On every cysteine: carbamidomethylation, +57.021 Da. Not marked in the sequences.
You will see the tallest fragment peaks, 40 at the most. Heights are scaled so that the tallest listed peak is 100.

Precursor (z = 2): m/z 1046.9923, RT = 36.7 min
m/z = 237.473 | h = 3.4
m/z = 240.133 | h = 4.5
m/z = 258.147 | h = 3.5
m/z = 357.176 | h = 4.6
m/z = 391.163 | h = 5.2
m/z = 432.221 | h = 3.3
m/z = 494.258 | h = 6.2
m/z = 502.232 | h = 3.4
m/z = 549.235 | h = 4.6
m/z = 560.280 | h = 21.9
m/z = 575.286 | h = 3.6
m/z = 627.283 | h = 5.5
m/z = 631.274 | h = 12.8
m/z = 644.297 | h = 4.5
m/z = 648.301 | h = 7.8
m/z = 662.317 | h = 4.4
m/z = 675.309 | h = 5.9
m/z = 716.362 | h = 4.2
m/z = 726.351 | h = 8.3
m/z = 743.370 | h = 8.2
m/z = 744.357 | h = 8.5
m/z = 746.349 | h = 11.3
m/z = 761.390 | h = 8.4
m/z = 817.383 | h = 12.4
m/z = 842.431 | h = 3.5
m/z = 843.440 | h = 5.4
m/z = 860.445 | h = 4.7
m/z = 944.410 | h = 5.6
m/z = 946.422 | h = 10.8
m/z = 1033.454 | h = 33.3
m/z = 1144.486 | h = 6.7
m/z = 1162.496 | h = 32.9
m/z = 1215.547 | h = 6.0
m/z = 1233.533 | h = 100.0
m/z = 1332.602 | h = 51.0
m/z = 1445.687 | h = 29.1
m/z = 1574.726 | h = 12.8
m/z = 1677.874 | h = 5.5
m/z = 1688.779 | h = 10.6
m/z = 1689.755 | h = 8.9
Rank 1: VSAFNELVAESEAADQRGEA
Confidence in the match: 99%
Also possible: nothing close
Modifications: none; Intensity explained: 85%; Cleavages seen: 14 of 19; From protein: Energy-dependent translational throttle protein EttA (ettA, A0A0D8FU70); Taxon: Ferrimicrobium acidiphilum; Observed mass: 2091.970 Da; Specificity: one end was not made by the enzyme; Order not fixed by the main ion series: V1-A3, R17-A20
Identified fragments:
| m/z | ion |
|---|---|
| 240.13 | b3-H2O |
| 258.15 | b3 |
| 357.18 | int NEL |
| 391.16 | int FNE |
| 432.22 | y4 |
| 502.23 | b5-NH3 |
| 560.28 | y5 |
| 631.27 | b6-NH3 |
| 648.30 | b6 |
| 675.31 | y6 |
| 743.37 | b7-H2O |
| 744.36 | b7-NH3 |
| 746.35 | y7 |
| 761.39 | b7 |
| 817.38 | y8 |
| 842.43 | b8-H2O |
| 860.45 | b8 |
| 946.42 | y9 |
| 1033.45 | y10 |
| 1144.49 | y11-H2O |
| 1162.50 | y11 |
| 1233.53 | y12 |
| 1332.60 | y13 |
| 1445.69 | y14 |
| 1574.73 | y15 |
| 1688.78 | y16 |

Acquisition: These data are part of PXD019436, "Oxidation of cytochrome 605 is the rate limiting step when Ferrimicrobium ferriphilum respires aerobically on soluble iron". The specimen is from Ferrimicrobium acidiphilum DSM 19497. Experimental condition: strain: DSM 19497; material: cells. Proteins were cut into peptides with trypsin. The peptide ions were fragmented by HCD; the mass spectrometer was Orbitrap Fusion.